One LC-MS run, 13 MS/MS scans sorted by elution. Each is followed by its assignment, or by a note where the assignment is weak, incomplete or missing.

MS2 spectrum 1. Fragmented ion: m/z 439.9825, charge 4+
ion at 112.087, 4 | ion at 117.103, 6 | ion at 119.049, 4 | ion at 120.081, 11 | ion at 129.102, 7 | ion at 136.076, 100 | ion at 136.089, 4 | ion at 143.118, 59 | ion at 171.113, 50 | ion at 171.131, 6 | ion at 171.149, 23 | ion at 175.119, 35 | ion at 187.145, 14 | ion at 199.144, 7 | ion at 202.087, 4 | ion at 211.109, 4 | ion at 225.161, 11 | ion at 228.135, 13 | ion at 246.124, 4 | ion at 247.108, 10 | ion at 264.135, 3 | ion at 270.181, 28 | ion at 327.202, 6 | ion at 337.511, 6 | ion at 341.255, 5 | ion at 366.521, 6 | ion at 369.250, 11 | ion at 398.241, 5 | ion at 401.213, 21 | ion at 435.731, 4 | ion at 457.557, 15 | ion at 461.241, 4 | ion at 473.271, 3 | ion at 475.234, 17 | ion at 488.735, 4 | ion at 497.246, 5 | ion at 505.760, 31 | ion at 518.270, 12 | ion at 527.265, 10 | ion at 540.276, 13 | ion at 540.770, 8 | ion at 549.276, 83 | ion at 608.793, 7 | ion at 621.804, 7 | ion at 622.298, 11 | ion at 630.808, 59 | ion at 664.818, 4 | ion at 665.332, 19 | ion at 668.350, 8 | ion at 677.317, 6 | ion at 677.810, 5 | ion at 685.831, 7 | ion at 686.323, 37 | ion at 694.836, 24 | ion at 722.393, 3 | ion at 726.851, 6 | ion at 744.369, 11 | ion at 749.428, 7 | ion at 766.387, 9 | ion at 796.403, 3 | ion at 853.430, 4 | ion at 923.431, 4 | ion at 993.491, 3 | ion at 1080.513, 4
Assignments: {"175.119": "y1", "401.213": "y3", "435.731": "y7^2", "505.760": "y9^2", "337.511": "y9^3", "549.276": "y10^2", "366.521": "y10^3", "630.808": "y11^2", "694.836": "y12^2", "744.369": "y13^2", "171.113": "b2", "270.181": "b3", "369.250": "b4", "668.350": "y5-NH3", "796.403": "y6-NH3", "853.430": "y7-NH3", "993.491": "y9-NH3", "497.246": "y9-NH3^2", "1080.513": "y10-NH3", "540.276": "y10-H2O^2", "540.770": "y10-NH3^2", "621.804": "y11-H2O^2", "622.298": "y11-NH3^2", "685.831": "y12-H2O^2", "686.323": "y12-NH3^2", "143.118": "a2", "341.255": "a4", "171.149": "internal VV-CO", "199.144": "internal VV", "228.135": "internal VQ", "327.202": "internal VVQ", "398.241": "internal AVVQ", "112.087": "Imm-R-NH3", "136.076": "Imm-Y"}
Sequence: VAVVQYSGT[-18.0106]GQQRPER
Confidence in the match: 85%
Other contenders: something unlisted (confidence 15%)
Elemental formula: C75H121N25O24
Explained intensity: 76%
Protein match: Collagen alpha-1(VI) chain (COL6A1, P12109)
Protein's organism: Homo sapiens
Residues whose order the peaks leave open: V1-A2, G8-T9, G10-R13, P14-E15

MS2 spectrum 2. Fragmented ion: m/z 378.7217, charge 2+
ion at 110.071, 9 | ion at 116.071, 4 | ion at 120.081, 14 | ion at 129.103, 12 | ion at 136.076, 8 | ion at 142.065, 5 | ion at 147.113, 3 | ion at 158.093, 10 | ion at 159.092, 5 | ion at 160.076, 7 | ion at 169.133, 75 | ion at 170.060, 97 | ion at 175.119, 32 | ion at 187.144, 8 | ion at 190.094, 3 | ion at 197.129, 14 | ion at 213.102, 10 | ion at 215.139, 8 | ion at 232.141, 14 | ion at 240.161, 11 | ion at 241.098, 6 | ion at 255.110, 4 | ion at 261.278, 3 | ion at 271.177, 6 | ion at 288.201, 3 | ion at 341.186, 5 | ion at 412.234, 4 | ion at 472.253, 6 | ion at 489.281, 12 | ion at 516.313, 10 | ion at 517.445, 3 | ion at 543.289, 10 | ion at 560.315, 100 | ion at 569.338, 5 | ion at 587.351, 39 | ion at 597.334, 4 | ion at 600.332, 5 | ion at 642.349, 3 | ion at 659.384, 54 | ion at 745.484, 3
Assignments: {"175.119": "y1", "288.201": "y2", "489.281": "y4", "560.315": "y5", "659.384": "y6", "197.129": "b2", "158.093": "y1-NH3", "271.177": "y2-NH3", "472.253": "y4-NH3", "543.289": "y5-NH3", "642.349": "y6-NH3", "169.133": "a2"}
Sequence: PVANSLR
Confidence in the match: 99%
Elemental formula: C32H57N11O10
Explained intensity: 51%
Residues whose order the peaks leave open: N4-S5

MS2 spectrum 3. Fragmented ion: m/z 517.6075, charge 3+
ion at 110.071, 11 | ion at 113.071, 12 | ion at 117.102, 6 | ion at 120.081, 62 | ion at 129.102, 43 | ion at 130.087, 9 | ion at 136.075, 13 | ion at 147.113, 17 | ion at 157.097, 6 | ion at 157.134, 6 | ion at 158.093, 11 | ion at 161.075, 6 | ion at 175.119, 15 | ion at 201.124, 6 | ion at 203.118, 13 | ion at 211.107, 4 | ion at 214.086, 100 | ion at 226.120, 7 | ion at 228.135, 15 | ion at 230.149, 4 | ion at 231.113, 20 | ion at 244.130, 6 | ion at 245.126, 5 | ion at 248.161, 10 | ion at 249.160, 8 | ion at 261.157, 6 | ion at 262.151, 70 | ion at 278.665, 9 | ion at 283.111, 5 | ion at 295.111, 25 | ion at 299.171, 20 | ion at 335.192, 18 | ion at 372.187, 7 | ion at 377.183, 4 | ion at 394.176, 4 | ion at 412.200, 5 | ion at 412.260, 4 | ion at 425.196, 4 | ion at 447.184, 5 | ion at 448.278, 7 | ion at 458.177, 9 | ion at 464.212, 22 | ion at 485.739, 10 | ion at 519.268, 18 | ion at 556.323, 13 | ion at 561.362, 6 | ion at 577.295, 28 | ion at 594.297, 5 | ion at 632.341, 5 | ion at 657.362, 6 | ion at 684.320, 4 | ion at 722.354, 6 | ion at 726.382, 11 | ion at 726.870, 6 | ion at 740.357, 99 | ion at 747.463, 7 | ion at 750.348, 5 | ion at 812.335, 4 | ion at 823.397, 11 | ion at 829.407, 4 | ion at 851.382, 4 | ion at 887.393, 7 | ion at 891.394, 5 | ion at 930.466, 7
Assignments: {"147.113": "y1", "248.161": "y2", "335.192": "y3", "448.278": "y4", "561.362": "y5", "747.463": "y7", "632.341": "y12^2", "726.382": "y14^2", "157.097": "b2", "891.394": "b9", "130.087": "y1-NH3", "230.149": "y2-H2O", "394.176": "b8-NH3^2", "129.102": "a2"}
Sequence: VGMDGTN[+0.9840]KSVIISTK
Confidence in the match: 95%
Elemental formula: C65H115N17O24S
Explained intensity: 17%
Protein match: Low-density lipoprotein receptor-related protein 2 (LRP2, P98164)
Protein's organism: Homo sapiens
Residues whose order the peaks leave open: D4-K8

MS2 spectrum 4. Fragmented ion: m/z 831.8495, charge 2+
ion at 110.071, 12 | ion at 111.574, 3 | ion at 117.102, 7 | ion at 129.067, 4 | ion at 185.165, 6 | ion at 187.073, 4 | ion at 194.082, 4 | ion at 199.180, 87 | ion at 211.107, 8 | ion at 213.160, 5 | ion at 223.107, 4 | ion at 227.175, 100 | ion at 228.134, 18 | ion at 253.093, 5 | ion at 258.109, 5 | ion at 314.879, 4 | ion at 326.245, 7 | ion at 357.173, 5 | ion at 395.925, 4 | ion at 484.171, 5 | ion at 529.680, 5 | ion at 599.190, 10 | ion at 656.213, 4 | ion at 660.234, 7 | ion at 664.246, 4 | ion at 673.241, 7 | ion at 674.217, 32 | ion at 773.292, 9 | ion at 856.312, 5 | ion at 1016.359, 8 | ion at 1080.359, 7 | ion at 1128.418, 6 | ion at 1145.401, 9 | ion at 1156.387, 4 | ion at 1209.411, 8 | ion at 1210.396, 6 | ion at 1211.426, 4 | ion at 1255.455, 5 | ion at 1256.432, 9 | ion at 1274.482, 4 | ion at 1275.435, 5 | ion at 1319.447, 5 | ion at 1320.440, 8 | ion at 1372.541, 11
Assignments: {"674.217": "y6", "773.292": "y7", "1080.359": "y9", "1209.411": "y10", "227.175": "b2", "326.245": "b3", "656.213": "y6-H2O", "1016.359": "y9-CH4SO", "1145.401": "y10-CH4SO", "1319.447": "y11-H2O", "1320.440": "y11-NH3", "660.234": "y11-H2O^2", "199.180": "a2", "185.165": "internal LV-CO", "187.073": "internal AD", "213.160": "internal LV", "228.134": "internal VQ", "253.093": "internal HD", "258.109": "internal QE", "110.071": "Imm-H"}
Sequence: LLVQEC[+57.0215]M[+15.9949]VHDC[+57.0215]ADG
Confidence in the match: 90%
Elemental formula: C66H107N19O25S3
Explained intensity: 72%
Protein match: Urokinase-type plasminogen activator (PLAU, P00749)
Protein's organism: Homo sapiens
Residues whose order the peaks leave open: C6-M7, H9-G14

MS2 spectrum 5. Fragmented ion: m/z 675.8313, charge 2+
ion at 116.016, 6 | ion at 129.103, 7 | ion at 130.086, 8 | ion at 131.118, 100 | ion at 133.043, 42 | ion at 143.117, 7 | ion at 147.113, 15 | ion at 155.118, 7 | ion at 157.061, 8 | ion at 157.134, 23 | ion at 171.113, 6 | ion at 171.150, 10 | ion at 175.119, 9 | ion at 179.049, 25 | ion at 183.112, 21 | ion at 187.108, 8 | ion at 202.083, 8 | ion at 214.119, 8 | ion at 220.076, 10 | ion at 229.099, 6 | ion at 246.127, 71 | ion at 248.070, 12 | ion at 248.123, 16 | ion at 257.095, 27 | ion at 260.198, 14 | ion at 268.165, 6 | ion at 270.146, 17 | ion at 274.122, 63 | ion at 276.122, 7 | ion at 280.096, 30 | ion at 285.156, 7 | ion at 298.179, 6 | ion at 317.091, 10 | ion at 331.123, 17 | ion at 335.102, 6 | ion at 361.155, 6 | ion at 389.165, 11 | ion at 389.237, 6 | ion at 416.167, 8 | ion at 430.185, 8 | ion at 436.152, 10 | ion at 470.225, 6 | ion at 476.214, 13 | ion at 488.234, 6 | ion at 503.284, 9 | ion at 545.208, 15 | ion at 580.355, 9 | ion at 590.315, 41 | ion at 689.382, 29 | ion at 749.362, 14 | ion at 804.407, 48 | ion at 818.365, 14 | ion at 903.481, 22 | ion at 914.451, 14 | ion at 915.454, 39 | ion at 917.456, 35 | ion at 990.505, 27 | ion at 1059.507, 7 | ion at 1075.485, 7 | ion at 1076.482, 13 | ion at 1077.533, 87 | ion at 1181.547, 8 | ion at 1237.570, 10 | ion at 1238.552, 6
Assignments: {"147.113": "y1", "260.198": "y2", "389.237": "y3", "503.284": "y4", "590.315": "y5", "689.382": "y6", "804.407": "y7", "903.481": "y8", "990.505": "y9", "1077.533": "y10", "1237.570": "y11", "274.122": "b2", "361.155": "b3", "129.103": "y1-H2O", "130.086": "y1-NH3", "246.127": "a2", "317.091": "internal C[+57.0215]SS-H2O", "331.123": "internal SNE", "335.102": "internal C[+57.0215]SS", "389.165": "internal SSVN[+0.9840]", "133.043": "Imm-C(cam)"}
Sequence: LC[+57.0215]SSVN[+0.9840]VSNEIK
Confidence in the match: 99%
Elemental formula: C55H95N15O22S
Explained intensity: 47%
Protein match: Cubilin (CUBN, O60494)
Protein's organism: Homo sapiens
Residues whose order the peaks leave open: none

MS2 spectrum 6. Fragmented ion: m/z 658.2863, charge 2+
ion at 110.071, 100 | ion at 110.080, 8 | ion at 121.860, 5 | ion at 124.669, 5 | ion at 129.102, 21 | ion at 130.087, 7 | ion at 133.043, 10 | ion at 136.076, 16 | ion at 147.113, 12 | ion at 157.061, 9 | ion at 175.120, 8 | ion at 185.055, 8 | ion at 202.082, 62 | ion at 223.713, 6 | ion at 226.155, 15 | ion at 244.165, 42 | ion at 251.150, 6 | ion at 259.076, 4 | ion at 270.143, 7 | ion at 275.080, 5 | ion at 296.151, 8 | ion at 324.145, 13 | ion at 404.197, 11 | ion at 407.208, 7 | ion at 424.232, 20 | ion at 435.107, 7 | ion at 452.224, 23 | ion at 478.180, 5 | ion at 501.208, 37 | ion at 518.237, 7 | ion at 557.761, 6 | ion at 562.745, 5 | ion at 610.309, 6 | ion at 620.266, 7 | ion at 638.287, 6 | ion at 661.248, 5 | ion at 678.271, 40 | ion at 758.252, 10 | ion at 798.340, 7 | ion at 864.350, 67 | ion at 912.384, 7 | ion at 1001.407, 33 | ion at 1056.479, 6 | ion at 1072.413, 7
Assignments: {"147.113": "y1", "244.165": "y2", "404.197": "y3", "518.237": "y4", "678.271": "y5", "864.350": "y6", "1001.407": "y7", "501.208": "y7^2", "202.082": "b2", "452.224": "b4", "798.340": "b6", "912.384": "b7", "1072.413": "b8", "129.102": "y1-H2O", "130.087": "y1-NH3", "226.155": "y2-H2O", "661.248": "y5-NH3", "185.055": "b2-NH3", "424.232": "a4", "251.150": "internal IH", "275.080": "internal C[+57.0215]N", "296.151": "internal HW-CO", "324.145": "internal HW", "110.071": "Imm-H", "133.043": "Imm-C(cam)"}
Sequence: SNIHWC[+57.0215]NC[+57.0215]PK
Confidence in the match: 99%
Elemental formula: C55H82N18O16S2
Explained intensity: 81%
Protein match: Urokinase-type plasminogen activator (PLAU, P00749)
Protein's organism: Homo sapiens
Residues whose order the peaks leave open: S1-N2

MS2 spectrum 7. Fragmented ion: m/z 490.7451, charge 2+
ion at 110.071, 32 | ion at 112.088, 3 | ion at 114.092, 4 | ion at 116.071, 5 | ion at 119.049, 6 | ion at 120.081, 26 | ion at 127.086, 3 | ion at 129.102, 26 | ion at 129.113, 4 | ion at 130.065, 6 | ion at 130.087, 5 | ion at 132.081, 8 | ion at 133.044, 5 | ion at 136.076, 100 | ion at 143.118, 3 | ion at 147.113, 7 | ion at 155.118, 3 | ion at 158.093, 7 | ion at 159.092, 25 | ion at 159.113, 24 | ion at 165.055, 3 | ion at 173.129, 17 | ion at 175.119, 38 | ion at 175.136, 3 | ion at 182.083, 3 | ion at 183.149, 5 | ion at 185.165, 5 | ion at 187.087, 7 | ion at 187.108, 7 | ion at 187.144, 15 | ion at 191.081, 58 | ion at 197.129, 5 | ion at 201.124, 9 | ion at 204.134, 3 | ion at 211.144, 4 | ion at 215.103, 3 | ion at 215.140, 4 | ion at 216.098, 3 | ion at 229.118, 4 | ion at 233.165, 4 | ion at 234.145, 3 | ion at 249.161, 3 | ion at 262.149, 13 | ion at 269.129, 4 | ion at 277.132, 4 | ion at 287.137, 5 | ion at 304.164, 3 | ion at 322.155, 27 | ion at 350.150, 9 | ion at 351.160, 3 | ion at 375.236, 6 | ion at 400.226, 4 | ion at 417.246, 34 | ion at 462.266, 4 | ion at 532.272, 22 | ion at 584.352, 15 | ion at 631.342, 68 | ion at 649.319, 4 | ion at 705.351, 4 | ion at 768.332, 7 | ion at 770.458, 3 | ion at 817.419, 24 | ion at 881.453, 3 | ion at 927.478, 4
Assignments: {"175.119": "y1", "304.164": "y2", "417.246": "y3", "532.272": "y4", "631.342": "y5", "817.419": "y6", "350.150": "b2", "158.093": "y1-NH3", "287.137": "y2-NH3", "322.155": "a2", "187.108": "internal VD-CO", "201.124": "internal DL-CO", "215.103": "internal VD", "229.118": "internal DL", "112.088": "Imm-R-NH3", "129.113": "Imm-R", "136.076": "Imm-Y", "159.092": "Imm-W"}
Sequence: YWVDLER
Confidence in the match: 99%
Elemental formula: C46H65N11O13
Explained intensity: 50%
Protein match: Pro-epidermal growth factor (EGF, P01133)
Protein's organism: Homo sapiens
Residues whose order the peaks leave open: none

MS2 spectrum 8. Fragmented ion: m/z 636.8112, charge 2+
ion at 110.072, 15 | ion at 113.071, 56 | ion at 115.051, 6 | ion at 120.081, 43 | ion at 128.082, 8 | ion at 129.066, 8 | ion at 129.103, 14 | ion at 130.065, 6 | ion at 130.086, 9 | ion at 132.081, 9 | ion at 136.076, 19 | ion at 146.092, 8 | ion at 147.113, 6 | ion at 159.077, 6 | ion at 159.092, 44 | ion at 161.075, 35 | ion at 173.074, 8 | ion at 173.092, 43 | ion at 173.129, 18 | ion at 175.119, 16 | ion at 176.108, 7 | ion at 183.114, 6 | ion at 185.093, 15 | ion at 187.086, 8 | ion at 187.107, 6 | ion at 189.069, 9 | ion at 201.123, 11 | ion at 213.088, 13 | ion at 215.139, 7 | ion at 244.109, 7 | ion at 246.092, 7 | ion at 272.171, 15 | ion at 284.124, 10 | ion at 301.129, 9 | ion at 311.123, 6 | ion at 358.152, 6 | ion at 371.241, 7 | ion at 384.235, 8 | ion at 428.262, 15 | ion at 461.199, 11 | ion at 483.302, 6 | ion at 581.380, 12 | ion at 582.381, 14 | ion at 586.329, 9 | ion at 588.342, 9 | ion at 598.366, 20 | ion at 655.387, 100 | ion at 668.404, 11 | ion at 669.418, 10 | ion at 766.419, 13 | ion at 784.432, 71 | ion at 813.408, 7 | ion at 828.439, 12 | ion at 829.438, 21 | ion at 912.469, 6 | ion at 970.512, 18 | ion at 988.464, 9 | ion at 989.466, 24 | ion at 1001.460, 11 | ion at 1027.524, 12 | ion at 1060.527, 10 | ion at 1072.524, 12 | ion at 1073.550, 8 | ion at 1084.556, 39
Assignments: {"173.092": "y2", "428.262": "y4", "598.366": "y6", "655.387": "y7", "784.432": "y8", "970.512": "y9", "1027.524": "y10", "1084.556": "y11", "189.069": "b2", "246.092": "b3", "1001.460": "b10", "766.419": "y8-H2O", "161.075": "a2", "115.051": "internal GG", "244.109": "internal GW", "301.129": "internal GGW", "384.235": "internal GGIR", "159.092": "Imm-W"}
Sequence: GMGGWEGGIRVPG
Confidence in the match: 99%
Elemental formula: C55H85N17O16S
Explained intensity: 46%
Residues whose order the peaks leave open: G1-M2, G8-I9, P12-G13

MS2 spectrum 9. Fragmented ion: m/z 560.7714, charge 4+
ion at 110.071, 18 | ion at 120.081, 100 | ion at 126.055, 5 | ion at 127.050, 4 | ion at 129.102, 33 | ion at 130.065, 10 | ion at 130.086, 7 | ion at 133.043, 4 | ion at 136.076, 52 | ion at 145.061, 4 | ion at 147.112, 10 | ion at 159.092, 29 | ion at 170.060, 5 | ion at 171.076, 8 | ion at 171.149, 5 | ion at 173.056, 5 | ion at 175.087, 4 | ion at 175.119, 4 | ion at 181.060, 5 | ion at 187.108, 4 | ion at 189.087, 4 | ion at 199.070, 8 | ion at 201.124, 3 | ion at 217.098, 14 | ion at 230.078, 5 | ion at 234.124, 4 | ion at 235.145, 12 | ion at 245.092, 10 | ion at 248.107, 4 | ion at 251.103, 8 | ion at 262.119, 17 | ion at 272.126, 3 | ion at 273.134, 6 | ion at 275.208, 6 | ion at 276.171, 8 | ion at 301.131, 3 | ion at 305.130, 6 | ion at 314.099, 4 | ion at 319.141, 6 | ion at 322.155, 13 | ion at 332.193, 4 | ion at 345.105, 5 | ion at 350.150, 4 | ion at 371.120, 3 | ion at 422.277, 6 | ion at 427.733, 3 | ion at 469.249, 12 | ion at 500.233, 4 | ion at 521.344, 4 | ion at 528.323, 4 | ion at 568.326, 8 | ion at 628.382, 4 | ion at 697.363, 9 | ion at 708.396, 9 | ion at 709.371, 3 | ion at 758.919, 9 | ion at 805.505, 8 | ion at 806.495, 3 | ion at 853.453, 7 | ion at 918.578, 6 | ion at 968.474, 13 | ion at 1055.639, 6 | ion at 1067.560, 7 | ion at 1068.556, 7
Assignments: {"147.112": "y1", "275.208": "y2", "422.277": "y3", "521.344": "y4", "918.578": "y8", "1055.639": "y9", "528.323": "y9^2", "628.382": "y11^2", "708.396": "y12^2", "758.919": "y13^2", "129.102": "y1-H2O", "130.086": "y1-NH3", "199.070": "b2-H2O", "314.099": "b3-H2O", "371.120": "b4-H2O", "189.087": "a2", "145.061": "internal DG-CO", "173.056": "internal DG", "201.124": "internal SI", "230.078": "internal DGG", "276.171": "internal FK", "345.105": "internal DGGN[+0.9840]", "110.071": "Imm-H", "120.081": "Imm-F", "133.043": "Imm-C(cam)", "136.076": "Imm-Y"}
Sequence: ESDGGN[+0.9840]YTC[+57.0215]SIHLGNLVFKK
Confidence in the match: 90%
Elemental formula: C97H150N26O33S
Explained intensity: 54%
Protein match: Junctional adhesion molecule-like (JAML, Q86YT9)
Protein's organism: Homo sapiens
Residues whose order the peaks leave open: E1-Y7, S10-I11, L13-L16

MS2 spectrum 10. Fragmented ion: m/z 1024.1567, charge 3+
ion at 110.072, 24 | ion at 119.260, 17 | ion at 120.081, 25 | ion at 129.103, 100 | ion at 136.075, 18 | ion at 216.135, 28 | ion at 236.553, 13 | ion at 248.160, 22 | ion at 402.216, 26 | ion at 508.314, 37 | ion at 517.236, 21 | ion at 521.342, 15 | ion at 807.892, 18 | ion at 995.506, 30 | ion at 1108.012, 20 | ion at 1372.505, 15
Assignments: {"248.160": "y2", "508.314": "y4", "807.892": "y13^2", "216.135": "b2", "402.216": "b3", "517.236": "b4", "129.103": "y1-H2O", "110.072": "Imm-H", "120.081": "Imm-F", "136.075": "Imm-Y"}
Sequence: SKWN[+0.9840]ITM[+15.9949]ESYVVHTNYDEYAIFLTK at M+1
Confidence in the match: 80%
Other contenders: something unlisted (confidence 20%)

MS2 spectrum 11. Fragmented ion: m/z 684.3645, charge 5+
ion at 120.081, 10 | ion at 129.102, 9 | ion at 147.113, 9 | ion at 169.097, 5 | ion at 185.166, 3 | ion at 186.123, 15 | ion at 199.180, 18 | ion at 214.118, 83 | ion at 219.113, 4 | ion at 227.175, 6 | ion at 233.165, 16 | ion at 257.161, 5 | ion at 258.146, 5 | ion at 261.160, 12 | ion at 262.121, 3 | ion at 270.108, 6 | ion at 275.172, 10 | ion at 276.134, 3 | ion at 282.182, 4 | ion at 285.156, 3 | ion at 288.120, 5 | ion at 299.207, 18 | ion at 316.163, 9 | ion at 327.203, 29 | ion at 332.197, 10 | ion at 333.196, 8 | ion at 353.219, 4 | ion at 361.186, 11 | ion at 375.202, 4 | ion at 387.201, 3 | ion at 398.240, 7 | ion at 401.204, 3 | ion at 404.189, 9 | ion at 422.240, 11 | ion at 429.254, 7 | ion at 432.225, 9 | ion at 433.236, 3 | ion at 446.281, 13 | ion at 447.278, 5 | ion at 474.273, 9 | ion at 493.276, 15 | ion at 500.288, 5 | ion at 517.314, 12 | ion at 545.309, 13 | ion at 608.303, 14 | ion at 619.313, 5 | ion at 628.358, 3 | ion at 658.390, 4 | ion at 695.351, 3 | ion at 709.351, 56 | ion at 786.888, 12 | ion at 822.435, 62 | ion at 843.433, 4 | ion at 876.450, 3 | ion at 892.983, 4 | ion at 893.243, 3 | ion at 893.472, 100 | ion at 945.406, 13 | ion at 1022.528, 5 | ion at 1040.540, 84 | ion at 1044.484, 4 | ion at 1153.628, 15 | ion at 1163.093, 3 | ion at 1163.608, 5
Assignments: {"147.113": "y1", "404.189": "y3", "276.134": "y4^2", "945.406": "y7", "1044.484": "y8", "786.888": "y13^2", "843.433": "y14^2", "619.313": "y16^3", "1163.093": "y21^2", "227.175": "b2", "129.102": "y1-H2O", "199.180": "a2", "120.081": "Imm-F"}
Sequence: IIEGEPNLKVPGN[+0.9840]VTAVLGETLKVPC[+57.0215]HFPC[+57.0215]K
Confidence in the match: 65%
Other contenders: IIEGEPN[+0.9840]LKVPGNVTAVLGETLKVPC[+57.0215]HFPC[+57.0215]K (confidence 15%); something unlisted (confidence 20%)

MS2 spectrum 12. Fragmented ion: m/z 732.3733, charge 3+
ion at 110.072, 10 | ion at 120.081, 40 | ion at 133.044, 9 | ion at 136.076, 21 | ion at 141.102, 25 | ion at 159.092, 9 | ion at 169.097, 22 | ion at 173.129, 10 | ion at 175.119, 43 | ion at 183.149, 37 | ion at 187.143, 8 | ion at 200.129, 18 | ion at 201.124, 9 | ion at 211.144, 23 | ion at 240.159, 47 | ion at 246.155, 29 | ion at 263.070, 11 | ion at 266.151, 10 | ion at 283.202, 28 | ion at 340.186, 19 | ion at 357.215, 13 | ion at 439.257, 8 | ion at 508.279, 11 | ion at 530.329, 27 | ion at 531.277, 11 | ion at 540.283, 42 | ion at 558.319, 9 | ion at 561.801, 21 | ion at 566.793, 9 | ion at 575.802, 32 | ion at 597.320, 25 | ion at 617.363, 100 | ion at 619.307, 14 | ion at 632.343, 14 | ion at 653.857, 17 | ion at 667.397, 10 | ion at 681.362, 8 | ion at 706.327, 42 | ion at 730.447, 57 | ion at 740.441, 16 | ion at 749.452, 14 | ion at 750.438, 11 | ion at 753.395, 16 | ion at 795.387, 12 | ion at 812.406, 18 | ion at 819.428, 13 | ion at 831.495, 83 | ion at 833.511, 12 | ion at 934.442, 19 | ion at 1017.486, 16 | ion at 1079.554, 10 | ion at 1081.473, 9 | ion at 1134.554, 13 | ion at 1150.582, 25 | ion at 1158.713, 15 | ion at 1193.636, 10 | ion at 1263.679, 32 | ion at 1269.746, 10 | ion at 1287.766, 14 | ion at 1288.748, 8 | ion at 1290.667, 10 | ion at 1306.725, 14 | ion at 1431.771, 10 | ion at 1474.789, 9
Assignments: {"175.119": "y1", "619.307": "y5", "706.327": "y6", "819.428": "y7", "934.442": "y8", "1081.473": "y9", "120.081": "Imm-F", "133.044": "Imm-C(cam)"}
Sequence: AGAFLGLTNVAVM[+15.9949]N[+0.9840]LSGNC[+57.0215]LR
Confidence in the match: 80%
Other contenders: something unlisted (confidence 20%)

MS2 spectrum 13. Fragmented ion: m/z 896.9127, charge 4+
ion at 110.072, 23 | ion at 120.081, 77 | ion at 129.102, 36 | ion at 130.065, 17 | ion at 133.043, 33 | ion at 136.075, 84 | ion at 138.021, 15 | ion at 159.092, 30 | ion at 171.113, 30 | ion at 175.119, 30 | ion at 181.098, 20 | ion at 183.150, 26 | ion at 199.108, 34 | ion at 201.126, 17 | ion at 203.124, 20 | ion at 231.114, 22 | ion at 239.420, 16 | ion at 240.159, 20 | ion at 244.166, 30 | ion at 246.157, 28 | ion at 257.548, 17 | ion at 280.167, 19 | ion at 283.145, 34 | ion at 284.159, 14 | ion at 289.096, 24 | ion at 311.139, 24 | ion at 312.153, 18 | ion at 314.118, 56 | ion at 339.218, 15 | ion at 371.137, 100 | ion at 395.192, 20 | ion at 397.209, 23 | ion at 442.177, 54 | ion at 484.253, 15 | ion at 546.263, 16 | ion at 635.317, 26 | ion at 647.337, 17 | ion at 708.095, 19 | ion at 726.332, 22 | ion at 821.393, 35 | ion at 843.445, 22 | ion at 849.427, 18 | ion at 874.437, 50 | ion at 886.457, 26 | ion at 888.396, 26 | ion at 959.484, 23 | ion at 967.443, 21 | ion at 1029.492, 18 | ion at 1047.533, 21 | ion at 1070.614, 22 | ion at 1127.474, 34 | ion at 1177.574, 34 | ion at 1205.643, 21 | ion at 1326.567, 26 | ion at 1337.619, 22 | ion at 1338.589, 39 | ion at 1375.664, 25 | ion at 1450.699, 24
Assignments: {"397.209": "y3", "199.108": "y3^2", "635.317": "y5", "821.393": "y6", "1177.574": "y9", "1337.619": "y10", "1450.699": "y11", "874.437": "y14^2", "314.118": "b3", "371.137": "b4", "442.177": "b5", "129.102": "y1-H2O", "171.113": "internal AV", "201.126": "internal TV", "283.145": "internal FY-CO", "289.096": "internal C[+57.0215]Q", "311.139": "internal FY", "110.072": "Imm-H", "120.081": "Imm-F", "133.043": "Imm-C(cam)", "136.075": "Imm-Y", "159.092": "Imm-W"}
Sequence: C[+39.9949]AVGAAC[+57.0215]QPFHFYFPTPTVLC[+57.0215]NEIWTHSYK
Confidence in the match: 40%
Other contenders: something unlisted (confidence 60%)

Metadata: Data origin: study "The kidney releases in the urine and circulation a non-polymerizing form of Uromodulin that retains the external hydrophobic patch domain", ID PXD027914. Organism(s): Homo sapiens. Sample conditions: material: urine; method: Orbitrap Exploris 480, FAIMS 3 compensation voltages, 180 min gradient. Digestion of the proteins employed trypsin. Fragmentation used: HCD.